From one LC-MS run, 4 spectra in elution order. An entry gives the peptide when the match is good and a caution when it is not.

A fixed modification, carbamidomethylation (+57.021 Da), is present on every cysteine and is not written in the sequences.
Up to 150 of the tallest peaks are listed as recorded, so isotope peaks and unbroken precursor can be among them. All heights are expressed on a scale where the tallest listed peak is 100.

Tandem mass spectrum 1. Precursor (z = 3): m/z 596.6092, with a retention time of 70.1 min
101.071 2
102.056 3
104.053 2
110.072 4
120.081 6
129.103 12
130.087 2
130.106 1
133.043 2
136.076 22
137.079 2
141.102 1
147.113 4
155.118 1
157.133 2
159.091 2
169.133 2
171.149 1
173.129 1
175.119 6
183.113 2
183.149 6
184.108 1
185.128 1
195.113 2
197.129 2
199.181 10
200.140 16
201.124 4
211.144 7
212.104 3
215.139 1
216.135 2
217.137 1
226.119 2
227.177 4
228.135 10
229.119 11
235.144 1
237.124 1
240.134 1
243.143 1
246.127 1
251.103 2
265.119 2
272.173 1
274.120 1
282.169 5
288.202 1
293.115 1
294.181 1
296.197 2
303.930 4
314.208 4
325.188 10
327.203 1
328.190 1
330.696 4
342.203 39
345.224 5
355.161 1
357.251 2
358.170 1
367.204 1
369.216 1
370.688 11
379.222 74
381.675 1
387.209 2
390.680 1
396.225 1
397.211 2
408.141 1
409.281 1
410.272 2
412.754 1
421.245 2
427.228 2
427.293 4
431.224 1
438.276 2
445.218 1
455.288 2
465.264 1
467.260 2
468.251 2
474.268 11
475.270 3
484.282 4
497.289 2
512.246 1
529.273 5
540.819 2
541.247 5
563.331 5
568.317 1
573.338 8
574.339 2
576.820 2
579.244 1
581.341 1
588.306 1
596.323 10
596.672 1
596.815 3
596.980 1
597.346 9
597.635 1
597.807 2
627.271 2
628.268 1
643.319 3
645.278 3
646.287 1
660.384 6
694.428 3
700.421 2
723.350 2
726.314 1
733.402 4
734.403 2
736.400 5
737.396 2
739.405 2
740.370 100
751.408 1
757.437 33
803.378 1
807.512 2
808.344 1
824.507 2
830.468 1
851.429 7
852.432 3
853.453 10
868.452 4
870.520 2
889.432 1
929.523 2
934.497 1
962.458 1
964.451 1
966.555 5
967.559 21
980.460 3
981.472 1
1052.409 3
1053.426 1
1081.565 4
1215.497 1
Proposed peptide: NKDQ[Deamidated]GTYEDYVEGLR
Match confidence: tentative
Also possible: N[Deamidated]KDQGTYEDYVEGLR - speculative
Too few site-determining ions to place the modification firmly.
Annotation (best match): 136.076 immonium Y, 474.268 y4, 573.338 y5, 851.429 y7, 175.119 y1, 345.224 y3, 736.400 y6, 852.432 y7+i, 102.056 immonium E, 980.460 y8, 645.278 b6, 1052.409 b9, 475.270 y4+i, 627.271 b6-H2O, 737.396 y6+i, 574.339 y5+i, 137.079 immonium Y+i, 226.119 b2-NH3, 981.472 y8+i, 962.458 y8-H2O, 808.344 b7, 243.143 b2, 288.202 y2, 646.287 b6+i, 358.170 b3, 1215.497 b10

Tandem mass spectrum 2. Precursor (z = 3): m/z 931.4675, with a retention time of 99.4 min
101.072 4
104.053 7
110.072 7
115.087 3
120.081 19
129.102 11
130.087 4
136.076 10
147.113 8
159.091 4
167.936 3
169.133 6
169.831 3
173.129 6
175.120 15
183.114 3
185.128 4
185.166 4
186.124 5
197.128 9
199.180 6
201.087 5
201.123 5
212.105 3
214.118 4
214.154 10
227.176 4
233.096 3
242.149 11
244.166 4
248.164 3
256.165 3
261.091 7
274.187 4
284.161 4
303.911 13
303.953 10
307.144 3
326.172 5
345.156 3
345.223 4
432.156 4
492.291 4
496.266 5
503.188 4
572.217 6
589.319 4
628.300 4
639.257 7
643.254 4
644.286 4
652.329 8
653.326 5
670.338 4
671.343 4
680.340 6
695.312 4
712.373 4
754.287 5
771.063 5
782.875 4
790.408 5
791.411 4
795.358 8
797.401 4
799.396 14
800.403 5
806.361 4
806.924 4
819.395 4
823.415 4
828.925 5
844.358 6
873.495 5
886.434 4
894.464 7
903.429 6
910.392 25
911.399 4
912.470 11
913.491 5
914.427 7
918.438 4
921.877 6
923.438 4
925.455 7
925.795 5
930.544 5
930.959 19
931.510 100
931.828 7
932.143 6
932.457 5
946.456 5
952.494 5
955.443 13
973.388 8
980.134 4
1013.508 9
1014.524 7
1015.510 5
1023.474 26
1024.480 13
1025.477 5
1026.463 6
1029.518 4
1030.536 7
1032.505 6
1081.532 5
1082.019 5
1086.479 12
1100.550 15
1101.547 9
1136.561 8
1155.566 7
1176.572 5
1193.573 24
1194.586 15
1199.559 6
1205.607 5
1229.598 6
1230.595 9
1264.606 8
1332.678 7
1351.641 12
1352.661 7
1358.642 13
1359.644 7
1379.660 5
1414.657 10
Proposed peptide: QLAELN[Deamidated]KNPVEGFSAGLIDDNDLYR
Match confidence: tentative
Also possible: QLAELNKN[Deamidated]PVEGFSAGLIDDNDLYR - speculative; QLAELNKNPVEGFSAGLIDDNDLYR as its M+1 isotope - speculative
Annotation (best match): 1023.474 y8, 910.392 y7, 1193.573 y10, 120.081 immonium F, 1194.586 y10+i, 175.120 y1, 1024.480 y8+i, 1351.641 y12, 912.470 b8, 242.149 b2, 214.154 a2, 136.076 immonium Y, 795.358 y6, 1264.606 y11, 652.329 b6-H2O, 1136.561 y9, 1332.678 y24²⁺, 894.464 b8-H2O, 925.455 parent-H2O³⁺, 680.340 y5, 925.795 parent-H2O³⁺+i, 496.266 b9-H2O²⁺, 326.172 PVE internal, 1176.572 y10-NH3, 653.326 b6-H2O+i, 828.925 b16²⁺, 1025.477 y8+2i, 911.399 y7+i, 670.338 b6, 101.072 a1, 712.373 b13-H2O²⁺

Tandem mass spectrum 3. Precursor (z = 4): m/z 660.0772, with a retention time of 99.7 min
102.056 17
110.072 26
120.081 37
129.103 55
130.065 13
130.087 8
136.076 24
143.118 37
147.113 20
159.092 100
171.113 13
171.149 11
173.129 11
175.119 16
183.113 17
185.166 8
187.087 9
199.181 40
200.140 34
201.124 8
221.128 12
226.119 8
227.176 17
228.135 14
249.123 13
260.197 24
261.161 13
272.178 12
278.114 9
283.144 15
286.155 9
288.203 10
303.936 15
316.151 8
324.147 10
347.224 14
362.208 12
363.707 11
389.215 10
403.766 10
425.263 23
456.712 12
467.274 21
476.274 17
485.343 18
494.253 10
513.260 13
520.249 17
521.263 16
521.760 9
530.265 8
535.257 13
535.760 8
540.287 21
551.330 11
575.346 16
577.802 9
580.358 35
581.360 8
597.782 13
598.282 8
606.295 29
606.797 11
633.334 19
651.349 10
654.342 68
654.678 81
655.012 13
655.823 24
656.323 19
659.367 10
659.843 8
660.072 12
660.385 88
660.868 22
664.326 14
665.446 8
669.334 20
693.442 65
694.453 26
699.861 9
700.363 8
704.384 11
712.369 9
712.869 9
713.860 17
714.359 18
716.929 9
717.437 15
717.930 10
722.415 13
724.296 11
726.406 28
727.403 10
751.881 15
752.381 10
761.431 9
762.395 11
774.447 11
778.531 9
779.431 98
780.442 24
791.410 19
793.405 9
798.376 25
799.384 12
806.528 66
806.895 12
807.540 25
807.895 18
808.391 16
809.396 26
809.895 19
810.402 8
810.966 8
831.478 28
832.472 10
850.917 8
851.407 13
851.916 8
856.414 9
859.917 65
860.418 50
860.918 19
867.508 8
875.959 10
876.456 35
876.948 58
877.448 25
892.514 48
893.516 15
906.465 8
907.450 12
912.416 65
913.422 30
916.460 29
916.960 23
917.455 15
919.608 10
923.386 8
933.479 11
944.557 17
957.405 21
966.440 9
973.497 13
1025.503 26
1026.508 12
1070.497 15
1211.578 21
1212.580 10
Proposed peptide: GIWHN[Deamidated]DNKTFLVWINEEDHLR
Match confidence: fair
Also possible: GIWHNDN[Deamidated]KTFLVWINEEDHLR - speculative
Too few site-determining ions to place the modification firmly.
Annotation (best match): 159.092 immonium W, 912.416 y7, 120.081 immonium F, 143.118 a2, 913.422 y7+i, 606.295 y9²⁺, 110.072 immonium H, 1025.503 y8, 798.376 y6, 655.823 y10²⁺, 425.263 y3, 1211.578 y9, 540.287 y4, 669.334 y5, 656.323 y10²⁺+i, 714.359 b12²⁺+i, 102.056 immonium E, 713.860 b12²⁺, 175.119 y1, 664.326 b11²⁺, 597.782 y9-NH3²⁺, 171.113 b2, 513.260 y8²⁺, 362.208 TFL internal, 806.895 b13²⁺, 456.712 y7²⁺, 799.384 y6+i, 1026.508 y8+i, 724.296 b6, 606.797 y9²⁺+i, 1212.580 y9+i, 494.253 b4, 288.203 y2, 966.440 b8, 712.869 y11²⁺+i, 712.369 y11²⁺, 598.282 y9-NH3²⁺+i

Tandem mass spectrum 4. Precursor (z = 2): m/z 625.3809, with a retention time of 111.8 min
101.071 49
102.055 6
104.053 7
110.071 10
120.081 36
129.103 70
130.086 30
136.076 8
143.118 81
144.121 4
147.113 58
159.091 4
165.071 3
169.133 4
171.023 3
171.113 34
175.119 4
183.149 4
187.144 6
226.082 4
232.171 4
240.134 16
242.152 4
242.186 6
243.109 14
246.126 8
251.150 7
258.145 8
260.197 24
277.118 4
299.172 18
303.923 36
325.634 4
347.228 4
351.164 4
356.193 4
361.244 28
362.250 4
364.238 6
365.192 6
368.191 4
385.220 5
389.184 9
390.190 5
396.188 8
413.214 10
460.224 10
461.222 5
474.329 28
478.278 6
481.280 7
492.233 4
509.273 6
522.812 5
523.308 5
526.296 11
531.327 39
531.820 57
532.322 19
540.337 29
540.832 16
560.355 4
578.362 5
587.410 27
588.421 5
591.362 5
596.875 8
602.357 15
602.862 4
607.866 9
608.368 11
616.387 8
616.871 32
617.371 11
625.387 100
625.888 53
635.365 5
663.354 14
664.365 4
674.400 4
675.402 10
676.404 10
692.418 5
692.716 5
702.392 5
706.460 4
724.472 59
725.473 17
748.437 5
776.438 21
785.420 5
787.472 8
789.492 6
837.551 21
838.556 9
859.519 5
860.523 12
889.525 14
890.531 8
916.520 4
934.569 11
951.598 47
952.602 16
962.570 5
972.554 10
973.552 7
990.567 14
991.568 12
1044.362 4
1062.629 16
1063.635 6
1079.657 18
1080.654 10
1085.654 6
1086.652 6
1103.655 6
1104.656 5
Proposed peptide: GLQNLHLLTLK
Match confidence: good
Mods: none
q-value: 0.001
Annotation: 625.387 parent²⁺, 143.118 a2, 129.103 y1-H2O, 724.472 y6, 147.113 y1, 531.820 y9-NH3²⁺, 625.888 parent²⁺+i, 101.071 immonium Q, 951.598 y8, 531.327 y9-H2O²⁺, 171.113 b2, 616.871 parent-NH3²⁺, 130.086 y1-NH3, 540.337 y9²⁺, 361.244 y3, 474.329 y4, 587.410 y5, 260.197 y2, 837.551 y7, 776.438 b7, 532.322 y9-NH3²⁺+i, 299.172 b3, 1079.657 y9, 725.473 y6+i, 952.602 y8+i, 1062.629 y9-NH3, 990.567 b9, 889.525 b8, 663.354 b6, 243.109 QN internal, 991.568 b9+i, 526.296 b5, 617.371 parent-NH3²⁺+i, 934.569 y8-NH3, 110.071 immonium H, 1080.654 y9+i, 972.554 b9-H2O, 413.214 b4, 838.556 y7+i, 616.387 parent-H2O²⁺, 596.875 y10²⁺, 396.188 b4-NH3, 890.531 b8+i, 251.150 LH internal, 973.552 b9-H2O+i, 1085.654 b10-H2O, 509.273 b5-NH3, 1063.635 y9-NH3+i, 1086.652 b10-H2O+i, 242.186 y2-H2O, 365.192 NLH internal, 478.278 NLHL internal, 1103.655 b10, 1104.656 b10+i, 385.220 a4, 635.365 a6, 706.460 y6-H2O, 144.121 a2+i, 356.193 LQN internal, 362.250 y3+i, 242.152 LQ internal

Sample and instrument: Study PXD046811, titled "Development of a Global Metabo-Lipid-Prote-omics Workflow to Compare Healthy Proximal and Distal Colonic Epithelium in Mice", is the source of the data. Taxon: Mus musculus. Sample details: genotype: wild type; health: healthy. Enzymatic digestion was performed using trypsin. The mass spectrometer used was Q Exactive HF-X, with HCD as the fragmentation method.